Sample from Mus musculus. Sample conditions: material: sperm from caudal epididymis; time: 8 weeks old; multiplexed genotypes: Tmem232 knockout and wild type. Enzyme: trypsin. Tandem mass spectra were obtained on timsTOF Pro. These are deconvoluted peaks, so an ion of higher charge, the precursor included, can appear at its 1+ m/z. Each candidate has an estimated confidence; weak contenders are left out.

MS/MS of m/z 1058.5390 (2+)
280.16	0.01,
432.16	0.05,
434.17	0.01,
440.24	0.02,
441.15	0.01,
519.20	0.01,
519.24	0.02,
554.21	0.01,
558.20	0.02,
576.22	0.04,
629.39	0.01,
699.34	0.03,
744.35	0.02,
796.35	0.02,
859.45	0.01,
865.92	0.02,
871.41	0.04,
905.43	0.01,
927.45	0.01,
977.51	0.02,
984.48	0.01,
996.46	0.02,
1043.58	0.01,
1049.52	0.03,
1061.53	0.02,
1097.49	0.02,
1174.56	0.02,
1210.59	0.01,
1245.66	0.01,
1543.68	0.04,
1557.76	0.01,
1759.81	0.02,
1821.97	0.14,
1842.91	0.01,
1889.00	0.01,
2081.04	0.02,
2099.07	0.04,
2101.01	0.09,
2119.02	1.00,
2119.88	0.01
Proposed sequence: YMHSGPVVAMVWEGLNVVK
Confidence: 90%
Mods: none; Chemical formula: C97H150N24O25S2; Theoretical neutral mass: 2115.0645 Da; Precursor error: -0.5 ppm; Matched intensity: 21%; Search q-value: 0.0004; Observed mass: 2115.063 Da
Peak labels:
432.16  b3
519.20  b4
558.20  b5-H2O
576.22  b5
629.39  y6
744.35  b13++
871.41  b8
927.45  b17-NH3++
1043.58  y9
1049.52  precursor-H2O++
1245.66  y11
1821.97  y17